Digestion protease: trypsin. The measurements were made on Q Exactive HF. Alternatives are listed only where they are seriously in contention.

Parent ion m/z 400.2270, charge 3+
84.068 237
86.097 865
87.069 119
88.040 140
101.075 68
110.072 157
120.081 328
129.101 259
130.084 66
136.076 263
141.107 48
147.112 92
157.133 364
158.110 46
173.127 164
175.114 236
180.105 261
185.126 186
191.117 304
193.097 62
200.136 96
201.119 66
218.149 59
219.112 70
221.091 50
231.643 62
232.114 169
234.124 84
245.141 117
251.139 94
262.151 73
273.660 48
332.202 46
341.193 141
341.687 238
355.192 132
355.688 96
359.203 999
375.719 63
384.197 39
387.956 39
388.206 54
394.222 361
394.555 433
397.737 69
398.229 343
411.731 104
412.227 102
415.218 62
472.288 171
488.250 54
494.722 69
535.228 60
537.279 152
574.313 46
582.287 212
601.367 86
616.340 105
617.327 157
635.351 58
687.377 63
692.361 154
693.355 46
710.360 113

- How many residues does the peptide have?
  Peptide length = 10 residues.

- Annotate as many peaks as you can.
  [(86.097, "imm. L/I"), (110.072, "imm. H"), (120.081, "b2-18^2+"), (136.076, "imm. Y"), (180.105, "y3^2+"), (193.097, "internal-GY-28"), (221.091, "internal-GY"), (262.151, "y2"), (273.660, "b5-18^2+"), (341.193, "y3-18"), (355.192, "b6-18^2+"), (359.203, "y3"), (394.222, "prec-18^3+"), (394.555, "prec-17^3+"), (411.731, "b7-18^2+"), (412.227, "b7-17^2+"), (415.218, "y7^2+"), (472.288, "y4"), (635.351, "y5"), (710.360, "b6-17")]

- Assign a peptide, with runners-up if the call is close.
  QKLHGYLPSR
Confidence in the match: 99%

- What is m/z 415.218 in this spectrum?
  The peak at m/z 415.218 is y7^2+: the last 7 residues (HGYLPSR), charge 2+.

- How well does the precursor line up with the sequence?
  Theoretical m/z = 400.2279, thus error = -2.2 ppm.